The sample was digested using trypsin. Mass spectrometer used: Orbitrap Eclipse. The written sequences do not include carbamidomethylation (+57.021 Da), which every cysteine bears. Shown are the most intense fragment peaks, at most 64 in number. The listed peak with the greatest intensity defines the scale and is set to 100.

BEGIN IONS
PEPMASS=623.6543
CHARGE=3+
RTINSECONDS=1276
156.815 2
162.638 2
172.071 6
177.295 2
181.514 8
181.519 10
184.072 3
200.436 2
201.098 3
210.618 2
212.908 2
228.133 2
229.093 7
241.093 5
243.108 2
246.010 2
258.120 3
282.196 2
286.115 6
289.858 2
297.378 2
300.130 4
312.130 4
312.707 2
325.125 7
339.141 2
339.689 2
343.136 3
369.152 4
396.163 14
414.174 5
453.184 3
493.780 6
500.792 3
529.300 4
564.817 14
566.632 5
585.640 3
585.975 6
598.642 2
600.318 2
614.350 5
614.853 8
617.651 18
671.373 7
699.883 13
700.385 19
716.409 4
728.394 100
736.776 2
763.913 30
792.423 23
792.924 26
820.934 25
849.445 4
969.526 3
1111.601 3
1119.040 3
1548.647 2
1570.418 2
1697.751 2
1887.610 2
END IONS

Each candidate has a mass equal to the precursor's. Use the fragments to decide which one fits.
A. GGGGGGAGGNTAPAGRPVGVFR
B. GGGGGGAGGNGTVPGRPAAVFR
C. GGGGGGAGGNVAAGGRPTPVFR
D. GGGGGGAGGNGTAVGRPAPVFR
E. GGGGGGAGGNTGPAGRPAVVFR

Candidate C. Counting the matched b and y ions gives 13 for A, 13 for B, 17 for C, 13 for D and 13 for E.

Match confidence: confident
Annotation: 716.409 y6 | 493.780 y9^2+ | 529.300 y10^2+ | 564.817 y11^2+ | 614.350 y12^2+ | 671.373 y13^2+ | 699.883 y14^2+ | 728.394 y15^2+ | 763.913 y16^2+ | 792.423 y17^2+ | 820.934 y18^2+ | 849.445 y19^2+ | 566.632 y19^3+ | 585.640 y20^3+ | 172.071 b3 | 229.093 b4 | 286.115 b5 | 343.136 b6 | 414.174 b7 | 969.526 y9-NH3 | 1111.601 y11-NH3 | 325.125 b6-H2O | 396.163 b7-H2O | 453.184 b8-H2O | 201.098 a4 | 258.120 a5 | 617.651 parent-H2O^3+ | 243.108 int(GGGA) | 300.130 int(AGGN) | 585.975 y20^3+ 13C | 700.385 y14^2+ 13C | 792.924 y17^2+ 13C